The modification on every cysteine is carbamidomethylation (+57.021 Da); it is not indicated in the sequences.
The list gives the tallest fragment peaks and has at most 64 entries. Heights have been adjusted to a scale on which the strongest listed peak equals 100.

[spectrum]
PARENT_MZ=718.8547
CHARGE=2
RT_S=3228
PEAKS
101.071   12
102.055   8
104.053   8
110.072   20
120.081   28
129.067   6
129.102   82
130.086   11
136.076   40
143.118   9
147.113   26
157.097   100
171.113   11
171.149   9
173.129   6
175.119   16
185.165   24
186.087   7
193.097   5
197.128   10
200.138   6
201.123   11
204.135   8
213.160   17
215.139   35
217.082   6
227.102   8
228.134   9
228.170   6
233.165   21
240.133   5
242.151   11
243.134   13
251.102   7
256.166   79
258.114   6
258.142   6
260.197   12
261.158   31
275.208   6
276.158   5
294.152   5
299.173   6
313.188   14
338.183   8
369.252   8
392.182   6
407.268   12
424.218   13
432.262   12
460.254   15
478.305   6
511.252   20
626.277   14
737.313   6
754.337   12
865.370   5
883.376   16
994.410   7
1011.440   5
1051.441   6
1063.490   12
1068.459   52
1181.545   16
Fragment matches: 147.11 [y1 +K] | 204.14 [y2 +G] | 261.16 [y3 +G] | 424.22 [y4 +Y] | 511.25 [y5 +S] | 626.28 [y6 +D] | 754.34 [y7 +Q] | 883.38 [y8 +E] | 1011.44 [y9 +Q] | 1068.46 [y10 +G] | 1181.55 [y11 +L] | 157.10 [b1 +[Carbamyl]-I] | 256.17 [b2 +V] | 369.25 [b3 +L] | 130.09 [y1-NH3] | 737.31 [y7-NH3] | 865.37 [y8-H2O] | 994.41 [y9-NH3] | 1051.44 [y10-NH3] | 129.10 [a1] | 228.17 [a2] | 143.12 [LG-CO internal] | 171.11 [LG internal] | 185.17 [VL-CO internal] | 186.09 [GQ internal] | 213.16 [VL internal] | 251.10 [SY internal] | 299.17 [LGQ internal] | 101.07 [immonium Q] | 102.06 [immonium E] | 136.08 [immonium Y]
Potential peptides:
  [Carbamyl]-IVLGQEQDSYGGK - confident, 99%
Modified residues: carbamylation on the N-terminus; Formula: C61H97N17O23; Bond coverage: 12 of 12; Precursor neutral mass: 1435.695 Da

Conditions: Sampled organism(s): Homo sapiens. Sample conditions: material: liver tissue; method: LC-MS/MS, Q Exactive HF. Digest: trypsin. Fragmentation mode: HCD.